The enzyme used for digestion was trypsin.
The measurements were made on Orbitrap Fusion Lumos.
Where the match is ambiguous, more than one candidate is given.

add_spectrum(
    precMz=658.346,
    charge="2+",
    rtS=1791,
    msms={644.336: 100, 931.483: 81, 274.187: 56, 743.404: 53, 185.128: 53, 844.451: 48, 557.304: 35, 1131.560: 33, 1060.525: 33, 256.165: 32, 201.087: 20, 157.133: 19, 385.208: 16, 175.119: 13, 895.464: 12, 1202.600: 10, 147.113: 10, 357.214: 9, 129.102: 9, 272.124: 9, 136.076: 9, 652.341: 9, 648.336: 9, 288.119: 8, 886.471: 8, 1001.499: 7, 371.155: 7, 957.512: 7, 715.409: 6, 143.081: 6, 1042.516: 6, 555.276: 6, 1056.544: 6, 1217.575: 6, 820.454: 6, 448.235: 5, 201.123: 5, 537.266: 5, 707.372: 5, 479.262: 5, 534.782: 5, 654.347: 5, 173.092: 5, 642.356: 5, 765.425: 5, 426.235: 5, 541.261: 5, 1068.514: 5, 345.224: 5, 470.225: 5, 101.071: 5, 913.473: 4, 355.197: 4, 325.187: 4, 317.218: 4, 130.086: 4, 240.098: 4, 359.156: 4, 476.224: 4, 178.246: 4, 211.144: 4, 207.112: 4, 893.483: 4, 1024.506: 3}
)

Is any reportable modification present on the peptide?
No, nothing to report.

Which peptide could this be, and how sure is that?
LAAESTVSPADVR (99%)

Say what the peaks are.
143.081 = internal AA, 157.133 = a2, 173.092 = internal AE-CO, 175.119 = y1, 185.128 = b2, 201.087 = internal AE, 201.123 = internal TV, 256.165 = b3, 272.124 = internal AAE, 274.187 = y2, 288.119 = internal AES, 355.197 = internal VSPA, 357.214 = a4, 359.156 = internal AAES, 371.155 = internal SPAD, 385.208 = b4, 555.276 = b6-H2O, 557.304 = y5, 644.336 = y6, 654.347 = b7-H2O, 743.404 = y7, 844.451 = y8, 913.473 = y9-H2O, 931.483 = y9, 1060.525 = y10, 1131.560 = y11, 1202.600 = y12
Looks chimeric with: VSEDGNGAEIGLR [z=2] - 345.224 = y3, 715.409 = y7, 886.471 = y9, 1001.499 = y10, 1217.575 = y12